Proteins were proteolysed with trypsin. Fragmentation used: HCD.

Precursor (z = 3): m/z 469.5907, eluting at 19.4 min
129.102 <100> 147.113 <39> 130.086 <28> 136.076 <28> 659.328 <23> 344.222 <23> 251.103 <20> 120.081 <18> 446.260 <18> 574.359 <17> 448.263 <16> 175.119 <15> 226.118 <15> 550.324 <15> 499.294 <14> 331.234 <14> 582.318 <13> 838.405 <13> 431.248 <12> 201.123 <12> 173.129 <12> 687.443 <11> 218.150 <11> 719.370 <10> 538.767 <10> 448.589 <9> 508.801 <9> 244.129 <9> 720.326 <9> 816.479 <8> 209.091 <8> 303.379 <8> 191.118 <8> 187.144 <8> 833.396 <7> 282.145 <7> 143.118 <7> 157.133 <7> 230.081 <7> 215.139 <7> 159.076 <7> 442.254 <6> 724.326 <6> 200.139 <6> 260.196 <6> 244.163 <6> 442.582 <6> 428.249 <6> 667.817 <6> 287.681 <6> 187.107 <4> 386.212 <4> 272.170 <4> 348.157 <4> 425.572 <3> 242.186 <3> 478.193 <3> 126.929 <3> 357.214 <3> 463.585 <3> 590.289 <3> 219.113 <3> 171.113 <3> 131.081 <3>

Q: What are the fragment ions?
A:
129.102 y1-H2O
130.086 y1-NH3
147.113 y1
200.139 y2-H2O
201.123 y2-NH3
218.150 y2
226.118 b2-H2O
244.129 b2
287.681 y5++
331.234 y3
344.222 y6++
348.157 int M[+15.9949]SL
357.214 int LKD
428.249 y4-H2O
431.248 y11+++
446.260 y4
463.585 p-H2O+++
478.193 b4
508.801 y9++
538.767 b9++
550.324 y10-CH4SO++
574.359 y5
582.318 y10++
687.443 y6
720.326 b6
816.479 y7
833.396 b7

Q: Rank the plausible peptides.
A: DKM[+15.9949]SLELKDIAK
ID confidence: confident, 99%